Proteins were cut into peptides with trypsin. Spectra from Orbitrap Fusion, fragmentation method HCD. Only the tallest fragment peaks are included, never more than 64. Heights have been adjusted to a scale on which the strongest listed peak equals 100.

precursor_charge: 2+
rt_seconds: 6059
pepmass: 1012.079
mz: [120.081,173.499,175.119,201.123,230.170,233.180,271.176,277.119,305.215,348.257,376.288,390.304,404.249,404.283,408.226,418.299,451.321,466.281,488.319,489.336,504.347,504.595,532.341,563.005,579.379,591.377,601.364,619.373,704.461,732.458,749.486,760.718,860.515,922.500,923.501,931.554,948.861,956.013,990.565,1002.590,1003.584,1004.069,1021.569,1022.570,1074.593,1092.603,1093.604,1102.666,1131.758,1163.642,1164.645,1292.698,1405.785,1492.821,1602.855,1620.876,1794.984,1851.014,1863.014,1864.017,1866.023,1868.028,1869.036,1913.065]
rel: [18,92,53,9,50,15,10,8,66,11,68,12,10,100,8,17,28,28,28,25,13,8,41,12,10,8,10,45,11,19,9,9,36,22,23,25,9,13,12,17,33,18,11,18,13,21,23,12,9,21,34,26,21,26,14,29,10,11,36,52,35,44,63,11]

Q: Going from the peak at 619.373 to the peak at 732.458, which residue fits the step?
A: Subtraction gives 113.085, which matches the residue mass of leucine or isoleucine (L/I) (113.084).

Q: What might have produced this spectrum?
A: [TMTpro]-VQSLQAAVGTFESILR - high

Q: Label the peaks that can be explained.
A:
- 120.081: imm F
- 175.119: y1
- 271.176: y2-17
- 305.215: whole tag
- 376.288: a1
- 404.283: b1
- 488.319: y4
- 504.347: a2
- 532.341: b2
- 591.377: a3
- 601.364: b3-18
- 619.373: b3
- 704.461: a4
- 732.458: b4
- 860.515: b5
- 922.500: y8
- 923.501: y8 isotope
- 931.554: b6
- 1002.590: b7
- 1021.569: y9
- 1074.593: y10-18
- 1092.603: y10
- 1093.604: y10 isotope
- 1163.642: y11
- 1602.855: y15-17

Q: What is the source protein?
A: Cytoskeleton-associated protein 4 (Ckap4, D3ZH41), residues 141 to 156.

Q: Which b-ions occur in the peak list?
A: b1, b2, b3, b4, b5, b6 and b7.

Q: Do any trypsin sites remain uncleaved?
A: No, none.

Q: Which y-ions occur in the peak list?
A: y1, y4, y8, y9, y10 and y11.